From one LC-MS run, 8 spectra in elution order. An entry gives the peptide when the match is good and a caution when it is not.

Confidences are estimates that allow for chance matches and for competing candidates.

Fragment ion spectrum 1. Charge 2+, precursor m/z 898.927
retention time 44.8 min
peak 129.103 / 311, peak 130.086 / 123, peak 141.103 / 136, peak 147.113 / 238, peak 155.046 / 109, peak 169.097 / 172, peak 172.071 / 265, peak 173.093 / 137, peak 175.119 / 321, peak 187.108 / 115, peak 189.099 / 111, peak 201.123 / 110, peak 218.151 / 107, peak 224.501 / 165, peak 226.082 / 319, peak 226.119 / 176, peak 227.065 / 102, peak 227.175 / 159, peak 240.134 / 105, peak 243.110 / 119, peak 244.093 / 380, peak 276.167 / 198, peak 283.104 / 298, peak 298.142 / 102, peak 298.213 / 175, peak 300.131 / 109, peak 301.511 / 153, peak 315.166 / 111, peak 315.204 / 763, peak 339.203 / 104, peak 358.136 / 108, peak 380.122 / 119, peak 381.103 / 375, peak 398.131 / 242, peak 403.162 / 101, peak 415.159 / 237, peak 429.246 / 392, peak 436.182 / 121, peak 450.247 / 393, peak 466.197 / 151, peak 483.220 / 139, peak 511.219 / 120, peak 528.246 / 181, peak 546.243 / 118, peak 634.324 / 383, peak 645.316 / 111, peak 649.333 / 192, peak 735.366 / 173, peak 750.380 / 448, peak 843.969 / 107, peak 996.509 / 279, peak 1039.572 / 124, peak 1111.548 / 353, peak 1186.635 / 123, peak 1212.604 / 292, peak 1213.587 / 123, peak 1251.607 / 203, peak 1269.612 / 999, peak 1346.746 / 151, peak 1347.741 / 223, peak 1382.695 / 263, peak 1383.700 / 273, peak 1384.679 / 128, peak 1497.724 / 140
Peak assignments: none
Top candidate: no peptide assigned

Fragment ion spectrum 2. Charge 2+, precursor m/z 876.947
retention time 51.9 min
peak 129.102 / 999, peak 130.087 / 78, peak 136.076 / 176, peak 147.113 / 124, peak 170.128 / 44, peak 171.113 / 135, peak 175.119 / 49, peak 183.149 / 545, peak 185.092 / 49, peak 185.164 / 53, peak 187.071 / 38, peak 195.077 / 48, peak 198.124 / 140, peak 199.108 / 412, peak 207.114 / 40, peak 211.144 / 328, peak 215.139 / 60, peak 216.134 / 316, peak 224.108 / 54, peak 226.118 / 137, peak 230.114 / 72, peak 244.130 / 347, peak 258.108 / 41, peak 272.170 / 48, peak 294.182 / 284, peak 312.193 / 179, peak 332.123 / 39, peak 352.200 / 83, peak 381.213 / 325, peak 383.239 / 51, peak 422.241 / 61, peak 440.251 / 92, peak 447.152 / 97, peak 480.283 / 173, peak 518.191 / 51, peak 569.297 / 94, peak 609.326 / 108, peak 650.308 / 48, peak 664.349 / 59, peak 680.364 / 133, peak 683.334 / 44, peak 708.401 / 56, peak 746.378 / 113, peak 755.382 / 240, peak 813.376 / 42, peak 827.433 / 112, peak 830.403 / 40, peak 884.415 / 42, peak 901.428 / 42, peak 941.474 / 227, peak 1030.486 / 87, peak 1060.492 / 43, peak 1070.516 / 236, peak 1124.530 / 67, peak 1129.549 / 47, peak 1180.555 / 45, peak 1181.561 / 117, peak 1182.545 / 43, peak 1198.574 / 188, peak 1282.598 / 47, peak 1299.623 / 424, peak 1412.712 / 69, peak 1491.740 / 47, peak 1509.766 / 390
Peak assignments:
- 147.113: y1+
- 294.182: y2+
- 381.213: y3+
- 480.283: y4+
- 609.326: y5+
- 680.364: y6+
- 827.433: y7+
- 941.474: y8+
- 1070.516: y9+
- 1198.574: y10+
- 1299.623: y11+
- 1412.712: y12+
- 1509.766: y13+
- 755.382: y13++
- 244.130: b2+
- 130.087: y1-NH3+
- 1180.555: y10-H2O+
- 1282.598: y11-NH3+
- 1491.740: y13-H2O+
- 746.378: y13-H2O++
- 226.118: b2-H2O+
- 129.102: a1+
- 216.134: a2+
- 183.149: internal-PL-CO
- 185.092: internal-SP
- 211.144: internal-PL
- 215.139: internal-LT
- 230.114: internal-TQ
- 258.108: internal-QE
- 312.193: internal-PLT
- 440.251: internal-PLTQ
- 569.297: internal-PLTQE
- 683.334: internal-PLTQEN
Top candidate: [Carbamidomethyl]-VSPLTQENFAEVSFK 65%; else other 35%

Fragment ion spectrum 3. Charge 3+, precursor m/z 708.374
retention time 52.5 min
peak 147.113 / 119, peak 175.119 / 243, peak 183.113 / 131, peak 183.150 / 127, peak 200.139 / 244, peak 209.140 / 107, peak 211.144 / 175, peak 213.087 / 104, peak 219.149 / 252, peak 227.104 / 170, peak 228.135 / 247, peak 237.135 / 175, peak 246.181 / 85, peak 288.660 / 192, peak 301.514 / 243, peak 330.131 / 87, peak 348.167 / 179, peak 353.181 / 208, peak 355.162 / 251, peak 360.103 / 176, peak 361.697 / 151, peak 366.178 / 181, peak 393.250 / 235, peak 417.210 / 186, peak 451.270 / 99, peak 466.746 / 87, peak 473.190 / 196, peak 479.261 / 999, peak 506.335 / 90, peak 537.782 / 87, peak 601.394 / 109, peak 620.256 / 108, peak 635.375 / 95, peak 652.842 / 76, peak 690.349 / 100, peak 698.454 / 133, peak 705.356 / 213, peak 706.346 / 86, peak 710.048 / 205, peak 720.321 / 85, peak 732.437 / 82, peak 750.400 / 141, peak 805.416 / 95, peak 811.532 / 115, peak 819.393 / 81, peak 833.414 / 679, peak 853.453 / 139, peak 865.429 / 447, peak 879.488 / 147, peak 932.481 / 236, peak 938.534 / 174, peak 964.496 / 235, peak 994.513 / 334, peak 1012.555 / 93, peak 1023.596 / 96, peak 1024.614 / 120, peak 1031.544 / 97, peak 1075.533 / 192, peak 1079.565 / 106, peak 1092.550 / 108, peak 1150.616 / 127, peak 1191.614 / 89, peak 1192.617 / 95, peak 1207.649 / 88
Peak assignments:
- 147.113: y1+
- 246.181: y2+
- 393.250: y3+
- 506.335: y4+
- 635.375: y5+
- 750.400: y6+
- 865.429: y7+
- 964.496: y8+
- 1092.550: y9+
- 1191.614: y10+
- 237.135: b2+
- 366.178: b3+
- 479.261: b4+
- 288.660: b5++
- 705.356: b6+
- 353.181: b6++
- 833.414: b7+
- 417.210: b7++
- 932.481: b8+
- 466.746: b8++
- 1031.544: b9+
- 1075.533: y9-NH3+
- 537.782: y9-H2O++
- 348.167: b3-H2O+
- 209.140: a2+
- 805.416: a7+
- 183.150: internal-IP-CO
- 200.139: internal-QV-CO
- 211.144: internal-IP
- 227.104: internal-PE
- 228.135: internal-QV
- 330.131: internal-VN[Deamidated]D
- 355.162: internal-PEQ
- 360.103: internal-N[Deamidated]DE
- 473.190: internal-N[Deamidated]DEI
- 1192.617: y10+ M+1
Top candidate: HVEIPEQVVQVN[Deamidated]DEIFVK 99%
Bond coverage: 16 of 17

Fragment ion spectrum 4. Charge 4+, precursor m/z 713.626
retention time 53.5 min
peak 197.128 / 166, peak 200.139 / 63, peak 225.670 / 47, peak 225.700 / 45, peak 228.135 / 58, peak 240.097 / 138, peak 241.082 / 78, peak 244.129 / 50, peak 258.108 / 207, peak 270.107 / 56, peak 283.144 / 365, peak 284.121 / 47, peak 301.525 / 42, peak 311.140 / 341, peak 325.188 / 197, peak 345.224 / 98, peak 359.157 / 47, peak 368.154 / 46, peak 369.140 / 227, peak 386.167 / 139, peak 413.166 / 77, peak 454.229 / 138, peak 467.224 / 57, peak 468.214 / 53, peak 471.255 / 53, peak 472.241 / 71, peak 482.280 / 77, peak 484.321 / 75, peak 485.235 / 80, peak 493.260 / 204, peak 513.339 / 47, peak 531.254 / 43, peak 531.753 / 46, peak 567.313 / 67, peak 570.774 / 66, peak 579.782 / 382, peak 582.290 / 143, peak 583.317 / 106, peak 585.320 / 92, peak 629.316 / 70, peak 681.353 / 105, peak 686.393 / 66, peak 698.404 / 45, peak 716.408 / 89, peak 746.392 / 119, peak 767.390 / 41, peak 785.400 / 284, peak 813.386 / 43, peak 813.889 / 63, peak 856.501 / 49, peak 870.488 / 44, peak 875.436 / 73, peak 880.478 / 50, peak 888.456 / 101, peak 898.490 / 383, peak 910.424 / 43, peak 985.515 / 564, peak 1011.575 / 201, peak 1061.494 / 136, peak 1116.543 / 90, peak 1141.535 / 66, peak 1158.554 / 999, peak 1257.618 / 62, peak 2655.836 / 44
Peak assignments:
- 345.224: y3+
- 482.280: y4+
- 746.392: y6+
- 875.436: y7+
- 1061.494: y9+
- 531.254: y9++
- 1158.554: y10+
- 579.782: y10++
- 1257.618: y11+
- 629.316: y11++
- 472.241: b4+
- 585.320: b5+
- 785.400: b7+
- 898.490: b8+
- 1011.575: b9+
- 1141.535: y10-NH3+
- 570.774: y10-H2O++
- 813.386: y14-NH3++
- 454.229: b4-H2O+
- 567.313: b5-H2O+
- 767.390: b7-H2O+
- 880.478: b8-H2O+
- 870.488: a8+
- 197.128: internal-PV
- 200.139: internal-VQ-CO
- 228.135: internal-VQ
- 240.097: internal-QE-H2O
- 244.129: internal-DK
- 258.108: internal-QE
- 325.188: internal-PVQ
- 359.157: internal-DDK
- 368.154: internal-QEQ-H2O
- 386.167: internal-QEQ
- 413.166: internal-PGEE
- 485.235: internal-VQEQ
- 582.290: internal-PVQEQ
- 681.353: internal-PVQEQV
- 531.753: y9++ M+1
- 813.889: y14-NH3++ M+1
Top candidate: LDDKLEAILPVQEQVPGEEYTHGLR at M+2 98%
Bond coverage: 12 of 24

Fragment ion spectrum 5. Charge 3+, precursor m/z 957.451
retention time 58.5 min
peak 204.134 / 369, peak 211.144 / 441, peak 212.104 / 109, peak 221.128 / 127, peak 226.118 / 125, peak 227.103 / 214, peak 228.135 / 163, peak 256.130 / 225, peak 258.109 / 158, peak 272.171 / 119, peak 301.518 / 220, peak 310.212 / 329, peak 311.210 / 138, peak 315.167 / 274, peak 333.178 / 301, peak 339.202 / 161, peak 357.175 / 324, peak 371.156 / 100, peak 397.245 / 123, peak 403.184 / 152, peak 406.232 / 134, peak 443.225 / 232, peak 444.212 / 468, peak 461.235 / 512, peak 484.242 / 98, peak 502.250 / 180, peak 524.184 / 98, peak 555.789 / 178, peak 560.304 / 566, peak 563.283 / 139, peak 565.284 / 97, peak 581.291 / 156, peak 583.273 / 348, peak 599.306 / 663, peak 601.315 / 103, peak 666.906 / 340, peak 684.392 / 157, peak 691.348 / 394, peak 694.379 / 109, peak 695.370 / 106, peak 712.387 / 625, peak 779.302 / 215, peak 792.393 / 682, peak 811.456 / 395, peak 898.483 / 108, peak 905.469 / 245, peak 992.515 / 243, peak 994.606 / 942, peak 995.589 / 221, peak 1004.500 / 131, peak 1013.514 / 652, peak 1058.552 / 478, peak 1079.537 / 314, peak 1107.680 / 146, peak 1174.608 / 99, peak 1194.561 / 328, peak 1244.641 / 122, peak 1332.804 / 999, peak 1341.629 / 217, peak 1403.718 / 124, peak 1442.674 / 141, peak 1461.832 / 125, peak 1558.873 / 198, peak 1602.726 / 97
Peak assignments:
- 204.134: y2+
- 333.178: y3+
- 461.235: y4+
- 560.304: y5+
- 691.348: y6+
- 792.393: y7+
- 905.469: y8+
- 992.515: y9+
- 1079.537: y10+
- 1194.561: y11+
- 1341.629: y12+
- 1442.674: y13+
- 1602.726: y14+
- 211.144: b2+
- 310.212: b3+
- 397.245: b4+
- 599.306: b6+
- 712.387: b7+
- 811.456: b8+
- 898.483: b9+
- 1013.514: b10+
- 315.167: y3-H2O+
- 443.225: y4-H2O+
- 444.212: y4-NH3+
- 581.291: b6-H2O+
- 694.379: b7-H2O+
- 684.392: a7+
- 228.135: internal-VQ
- 256.130: internal-PAS
- 258.109: internal-QE
- 357.175: internal-VQE
- 371.156: internal-SDPA
- 403.184: internal-SSDI
- 524.184: internal-C[Carbamidomethyl]TFD
Top candidate: PIVSSDIVSDPASC[Carbamidomethyl]TFDSSLTMVQEGK 99%
Bond coverage: 21 of 26; Peptide ends: one end was not made by the enzyme

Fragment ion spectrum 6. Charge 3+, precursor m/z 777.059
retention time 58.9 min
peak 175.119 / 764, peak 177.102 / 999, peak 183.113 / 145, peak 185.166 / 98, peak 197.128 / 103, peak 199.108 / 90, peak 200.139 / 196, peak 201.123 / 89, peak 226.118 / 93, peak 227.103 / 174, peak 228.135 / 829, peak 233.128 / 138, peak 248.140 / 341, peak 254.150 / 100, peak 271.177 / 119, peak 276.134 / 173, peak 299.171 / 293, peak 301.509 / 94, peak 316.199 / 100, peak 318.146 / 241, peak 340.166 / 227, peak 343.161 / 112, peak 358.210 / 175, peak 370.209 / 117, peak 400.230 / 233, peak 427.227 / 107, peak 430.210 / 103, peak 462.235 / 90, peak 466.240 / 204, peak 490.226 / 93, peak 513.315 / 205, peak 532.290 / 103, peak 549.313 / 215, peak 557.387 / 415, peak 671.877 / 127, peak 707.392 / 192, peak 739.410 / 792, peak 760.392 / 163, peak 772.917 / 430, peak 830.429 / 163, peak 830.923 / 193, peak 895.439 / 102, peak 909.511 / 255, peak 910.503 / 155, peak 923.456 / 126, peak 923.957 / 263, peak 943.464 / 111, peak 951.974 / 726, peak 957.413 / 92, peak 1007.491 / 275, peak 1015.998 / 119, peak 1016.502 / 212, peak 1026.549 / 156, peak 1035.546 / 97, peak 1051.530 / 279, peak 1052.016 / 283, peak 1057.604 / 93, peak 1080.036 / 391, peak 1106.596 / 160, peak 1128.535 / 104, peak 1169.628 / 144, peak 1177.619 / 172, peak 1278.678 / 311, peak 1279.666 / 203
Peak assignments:
- 175.119: y1+
- 557.387: y4+
- 671.877: y12++
- 707.392: y13++
- 772.917: y14++
- 830.429: y15++
- 923.456: y17++
- 951.974: y18++
- 1015.998: y19++
- 1051.530: y20++
- 1080.036: y21++
- 228.135: b2+
- 299.171: b3+
- 427.227: b4+
- 943.464: y18-NH3++
- 1007.491: y19-NH3++
- 466.240: b5-H2O+
- 200.139: a2+
- 271.177: a3+
- 923.957: y17++ M+1
- 1016.502: y19++ M+1
Top candidate: [Carbamidomethyl]-LGAQGGEDMAAASQEAIDLLRR 85%; else other 15%
Bond coverage: 11 of 21

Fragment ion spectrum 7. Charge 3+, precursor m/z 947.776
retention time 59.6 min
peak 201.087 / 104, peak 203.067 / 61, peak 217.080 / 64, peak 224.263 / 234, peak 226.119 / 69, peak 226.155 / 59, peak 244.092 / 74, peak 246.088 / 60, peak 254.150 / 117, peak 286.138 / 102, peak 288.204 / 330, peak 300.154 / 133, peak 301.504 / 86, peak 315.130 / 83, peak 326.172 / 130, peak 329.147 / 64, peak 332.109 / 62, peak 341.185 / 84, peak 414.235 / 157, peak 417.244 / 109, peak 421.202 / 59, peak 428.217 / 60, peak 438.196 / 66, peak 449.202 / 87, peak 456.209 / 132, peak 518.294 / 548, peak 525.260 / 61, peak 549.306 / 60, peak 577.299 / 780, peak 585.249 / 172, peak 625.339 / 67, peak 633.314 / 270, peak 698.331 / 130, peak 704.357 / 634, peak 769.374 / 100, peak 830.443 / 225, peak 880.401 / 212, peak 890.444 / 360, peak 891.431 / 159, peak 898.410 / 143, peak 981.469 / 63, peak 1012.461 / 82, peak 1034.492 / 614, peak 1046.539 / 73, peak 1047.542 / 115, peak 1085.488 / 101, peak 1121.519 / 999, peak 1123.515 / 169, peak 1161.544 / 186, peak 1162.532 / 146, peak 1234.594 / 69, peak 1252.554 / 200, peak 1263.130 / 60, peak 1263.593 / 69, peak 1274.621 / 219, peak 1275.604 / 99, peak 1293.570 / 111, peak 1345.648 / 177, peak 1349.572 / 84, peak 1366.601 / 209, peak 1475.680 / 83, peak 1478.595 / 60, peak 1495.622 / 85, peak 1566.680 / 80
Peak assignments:
- 288.204: y2+
- 417.244: y3+
- 518.294: y4+
- 633.314: y5+
- 704.357: y6+
- 890.444: y7+
- 1034.492: y9+
- 1121.519: y10+
- 1252.554: y11+
- 1366.601: y12+
- 1495.622: y13+
- 1566.680: y14+
- 414.235: b4+
- 577.299: b5+
- 830.443: b8+
- 1161.544: b11+
- 1274.621: b12+
- 1345.648: b13+
- 1349.572: y12-NH3+
- 1478.595: y13-NH3+
- 1123.515: y21-H2O++
- 226.119: b2-H2O+
- 549.306: a5+
- 201.087: internal-AE
- 203.067: internal-SD
- 217.080: internal-DT
- 244.092: internal-EN
- 254.150: internal-PGV
- 286.138: internal-N[Deamidated]GL
- 315.130: internal-AEN
- 332.109: internal-SDE
- 428.217: internal-LAEN
- 449.202: internal-N[Deamidated]GLY
- 456.209: internal-PGVSD
- 585.249: internal-PGVSDE
Top candidate: KN[Deamidated]GLYPGVSDELAENMSSGWADTELR at M+1 90%
Bond coverage: 16 of 25

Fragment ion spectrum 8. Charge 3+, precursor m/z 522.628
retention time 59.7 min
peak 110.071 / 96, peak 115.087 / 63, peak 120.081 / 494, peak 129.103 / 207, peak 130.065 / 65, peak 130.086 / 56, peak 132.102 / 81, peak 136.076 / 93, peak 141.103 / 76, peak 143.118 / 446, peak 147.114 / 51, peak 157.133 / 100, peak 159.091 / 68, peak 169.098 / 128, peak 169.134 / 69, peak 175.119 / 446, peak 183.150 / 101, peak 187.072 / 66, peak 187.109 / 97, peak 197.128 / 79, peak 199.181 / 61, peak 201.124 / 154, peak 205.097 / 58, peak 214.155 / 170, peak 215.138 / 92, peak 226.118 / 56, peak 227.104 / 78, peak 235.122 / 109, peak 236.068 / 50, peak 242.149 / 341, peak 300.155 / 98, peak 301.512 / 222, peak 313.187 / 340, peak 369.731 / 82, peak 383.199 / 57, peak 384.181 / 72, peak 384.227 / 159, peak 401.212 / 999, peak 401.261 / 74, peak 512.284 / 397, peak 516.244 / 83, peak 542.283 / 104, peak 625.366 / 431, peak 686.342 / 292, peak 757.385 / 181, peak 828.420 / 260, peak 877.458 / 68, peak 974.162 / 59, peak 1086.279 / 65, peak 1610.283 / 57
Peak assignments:
- 175.119: y1+
- 401.212: y3+
- 516.244: y4+
- 686.342: y6+
- 757.385: y7+
- 828.420: y8+
- 242.149: b2+
- 313.187: b3+
- 384.227: b4+
- 512.284: b5+
- 625.366: b6+
- 383.199: y3-H2O+
- 143.118: a1+
- 214.155: a2+
- 227.104: internal-PE
Top candidate: [Carbamidomethyl]-LAAAQLLAAGLDPER 75%; else other 25%

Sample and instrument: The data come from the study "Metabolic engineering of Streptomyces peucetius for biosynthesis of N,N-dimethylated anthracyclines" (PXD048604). Material from Streptomyces peucetius subsp. caesius was analysed. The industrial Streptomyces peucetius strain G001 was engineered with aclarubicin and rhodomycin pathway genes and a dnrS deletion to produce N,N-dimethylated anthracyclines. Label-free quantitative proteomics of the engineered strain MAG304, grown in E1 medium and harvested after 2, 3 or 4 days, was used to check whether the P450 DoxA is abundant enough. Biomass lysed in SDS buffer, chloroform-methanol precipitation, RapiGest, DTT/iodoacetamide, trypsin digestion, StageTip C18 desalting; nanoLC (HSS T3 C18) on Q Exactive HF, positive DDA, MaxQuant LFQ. Proteolysis was carried out with trypsin. Data were collected with HCD fragmentation on Q Exactive HF.